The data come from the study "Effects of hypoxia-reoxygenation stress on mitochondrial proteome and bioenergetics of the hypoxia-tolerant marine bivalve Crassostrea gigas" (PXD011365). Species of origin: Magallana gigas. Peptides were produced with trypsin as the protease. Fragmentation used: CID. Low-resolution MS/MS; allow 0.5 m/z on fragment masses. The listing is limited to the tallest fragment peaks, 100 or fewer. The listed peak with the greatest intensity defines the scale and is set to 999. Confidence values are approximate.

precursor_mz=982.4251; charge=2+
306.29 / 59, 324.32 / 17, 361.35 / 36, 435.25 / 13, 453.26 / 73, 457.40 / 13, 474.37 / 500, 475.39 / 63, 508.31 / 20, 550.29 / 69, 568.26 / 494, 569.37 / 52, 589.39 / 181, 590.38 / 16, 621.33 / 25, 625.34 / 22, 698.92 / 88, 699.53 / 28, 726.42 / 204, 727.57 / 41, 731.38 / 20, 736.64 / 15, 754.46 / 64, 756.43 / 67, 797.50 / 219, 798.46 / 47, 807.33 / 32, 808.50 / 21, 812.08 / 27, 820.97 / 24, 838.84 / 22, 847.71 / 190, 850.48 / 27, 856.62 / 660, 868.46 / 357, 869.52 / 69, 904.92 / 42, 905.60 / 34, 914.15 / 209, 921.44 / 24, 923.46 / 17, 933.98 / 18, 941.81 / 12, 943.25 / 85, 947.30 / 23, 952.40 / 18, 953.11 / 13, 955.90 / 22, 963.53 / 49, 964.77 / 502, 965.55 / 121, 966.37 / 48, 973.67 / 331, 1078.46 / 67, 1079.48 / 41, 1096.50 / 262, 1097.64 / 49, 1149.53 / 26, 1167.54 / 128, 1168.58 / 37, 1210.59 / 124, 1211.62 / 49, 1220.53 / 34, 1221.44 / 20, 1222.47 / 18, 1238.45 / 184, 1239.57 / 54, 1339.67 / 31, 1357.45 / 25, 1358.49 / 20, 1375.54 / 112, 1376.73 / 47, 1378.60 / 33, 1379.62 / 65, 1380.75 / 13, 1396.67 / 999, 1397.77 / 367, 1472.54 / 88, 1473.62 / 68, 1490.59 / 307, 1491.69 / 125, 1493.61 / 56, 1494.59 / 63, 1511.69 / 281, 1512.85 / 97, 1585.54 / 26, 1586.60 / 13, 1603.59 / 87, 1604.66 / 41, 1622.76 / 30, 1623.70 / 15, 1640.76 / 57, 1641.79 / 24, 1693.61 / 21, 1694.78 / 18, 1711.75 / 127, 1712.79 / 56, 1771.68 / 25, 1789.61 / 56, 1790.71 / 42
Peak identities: 306.29 -> b3-H2O; 361.35 -> y3; 453.26 -> b4; 474.37 -> y4; 475.39 -> y4 iso1; 550.29 -> b5-H2O; 568.26 -> b5; 569.37 -> b5 iso1; 589.39 -> y5; 590.38 -> y5 iso1; 625.34 -> b6; 698.92 -> y13++; 726.42 -> y6; 727.57 -> y6 iso1; 756.43 -> y14++; 797.50 -> y7; 798.46 -> y7 iso1; 820.97 -> y15++; 850.48 -> y8-H2O; 856.62 -> y16++; 868.46 -> y8; 869.52 -> y8 iso1; 914.15 -> y17++; 963.53 -> y9-H2O; 973.67 -> p-H2O++; 1096.50 -> y10 or b10; 1149.53 -> b11-H2O; 1167.54 -> b11; 1168.58 -> b11 iso1; 1210.59 -> y11; 1211.62 -> y11 iso1; 1220.53 -> b12-H2O; 1238.45 -> b12; 1239.57 -> b12 iso1; 1339.67 -> y12; 1375.54 -> b13; 1376.73 -> b13 iso1; 1378.60 -> y13-H2O; 1379.62 -> y13-NH3; 1380.75 -> y13-NH3 iso1; 1396.67 -> y13; 1397.77 -> y13 iso1; 1472.54 -> b14-H2O; 1490.59 -> b14; 1491.69 -> b14 iso1; 1493.61 -> y14-H2O; 1494.59 -> y14-NH3; 1511.69 -> y14; 1512.85 -> y14 iso1; 1603.59 -> b15; 1604.66 -> b15 iso1; 1622.76 -> y15-H2O; 1640.76 -> y15; 1641.79 -> y15 iso1; 1711.75 -> y16; 1712.79 -> y16 iso1; 1771.68 -> b17-H2O; 1789.61 -> b17; 1790.71 -> b17 iso1
Ranked matches:
#1 HDAEN[Deamidated]GENDIAAHDIGER (confident)
Modifications: deamidation on N5; Intensity explained: 81%; Neutral mass: 1962.836 Da; Order not shown by the fragments: N8-I10, G16-E17